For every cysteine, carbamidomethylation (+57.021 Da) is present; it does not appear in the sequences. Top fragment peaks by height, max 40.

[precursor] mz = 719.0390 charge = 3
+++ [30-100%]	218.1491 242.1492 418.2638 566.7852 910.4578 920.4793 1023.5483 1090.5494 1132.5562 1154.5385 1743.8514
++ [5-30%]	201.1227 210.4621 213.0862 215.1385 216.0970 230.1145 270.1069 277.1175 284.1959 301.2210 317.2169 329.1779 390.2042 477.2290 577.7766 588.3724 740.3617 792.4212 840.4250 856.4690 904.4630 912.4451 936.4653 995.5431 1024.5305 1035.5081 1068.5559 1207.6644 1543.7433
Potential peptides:
1) GLIQSLFELPDGAGM[+15.9949]AVTVAK and a sodium ion in place of a proton (+21.982 Da), position not fixed by the fragments - 90%
From protein: Carboxyl-terminal-processing protease (ctpA, P42784)
Residues: 336-356
Explained peaks: y2-NH3 (201.1227); internal-PD (213.0862); internal-QS (216.0970); y2 (218.1491); internal-IQ (242.1492); internal-PDG (270.1069); b3 (284.1959); y3 (317.2169); internal-IQS (329.1779); y4 (418.2638); y12²⁺ (566.7852); y6 (588.3724); y8 (792.4212); y18-CH4SO²⁺ (904.4630); b8 (910.4578); y10 (920.4793); y18²⁺ (936.4653); a9 (995.5431); b9 (1023.5483); y11 (1035.5081); y12 (1132.5562); y15 (1543.7433); y17 (1743.8514)

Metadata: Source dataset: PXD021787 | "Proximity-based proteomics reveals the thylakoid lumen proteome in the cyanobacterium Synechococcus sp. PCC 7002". The study's record names Synechococcus sp. and Picosynechococcus sp. PCC 7002. Sample details: strain: PCC 7002; material: cells; medium: A+ medium, 37 °C, continuous light; treatment: biotin-phenol 2.5 mM 30 min then H2O2 10 mM 1 min (APEX2 labelling); extract: streptavidin enrichment of biotinylated proteins, on-bead trypsin digest. The protease here was trypsin. The mass spectrometer used for acquisition was Q Exactive HF-X. Processing: isotope clusters collapsed and converted to charge 1; other peaks left as measured.